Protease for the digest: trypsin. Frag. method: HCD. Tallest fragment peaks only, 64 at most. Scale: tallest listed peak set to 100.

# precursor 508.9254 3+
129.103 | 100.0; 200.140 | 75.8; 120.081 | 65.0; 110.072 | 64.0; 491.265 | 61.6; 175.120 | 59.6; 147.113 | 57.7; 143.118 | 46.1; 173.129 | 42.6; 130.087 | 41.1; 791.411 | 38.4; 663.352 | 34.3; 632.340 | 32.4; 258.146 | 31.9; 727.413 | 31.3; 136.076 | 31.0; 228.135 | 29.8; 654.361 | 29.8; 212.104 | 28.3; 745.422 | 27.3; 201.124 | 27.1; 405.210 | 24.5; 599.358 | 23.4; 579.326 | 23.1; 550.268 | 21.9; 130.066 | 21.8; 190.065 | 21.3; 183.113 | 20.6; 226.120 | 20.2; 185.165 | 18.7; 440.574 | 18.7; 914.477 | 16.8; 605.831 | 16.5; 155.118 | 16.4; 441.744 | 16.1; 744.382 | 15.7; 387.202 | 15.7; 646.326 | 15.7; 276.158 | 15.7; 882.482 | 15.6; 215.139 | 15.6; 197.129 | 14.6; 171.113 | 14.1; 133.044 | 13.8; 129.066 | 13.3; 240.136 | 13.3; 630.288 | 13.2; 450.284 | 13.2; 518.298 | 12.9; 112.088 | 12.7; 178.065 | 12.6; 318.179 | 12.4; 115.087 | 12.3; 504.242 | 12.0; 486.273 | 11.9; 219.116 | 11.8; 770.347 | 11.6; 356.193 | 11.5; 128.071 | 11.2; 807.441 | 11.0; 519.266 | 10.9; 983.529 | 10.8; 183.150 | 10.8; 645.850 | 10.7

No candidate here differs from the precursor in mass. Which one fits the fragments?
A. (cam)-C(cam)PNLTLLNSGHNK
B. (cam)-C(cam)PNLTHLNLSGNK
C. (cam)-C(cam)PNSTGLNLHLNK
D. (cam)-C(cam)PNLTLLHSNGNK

B
b and y ions matched in the spectrum: 6 for A, 12 for B, 3 for C and 7 for D.

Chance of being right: 0.90
Explained peaks:
129.103	y_1-H2O
110.072	imm. H
147.113	y_1
130.087	y_1-NH3
632.340	y_6
258.146	int. LSG
727.413	y_7-H2O
654.361	y_12²⁺
745.422	y_7
405.210	y_4
190.065	a_1
605.831	y_11²⁺
441.744	y_8²⁺
387.202	y_4-H2O
882.482	y_8
133.044	imm. C(cam)
240.136	int. LSG-H2O
518.298	y_5
318.179	y_3
504.242	b_8²⁺
983.529	y_9
645.850	y_12-NH3²⁺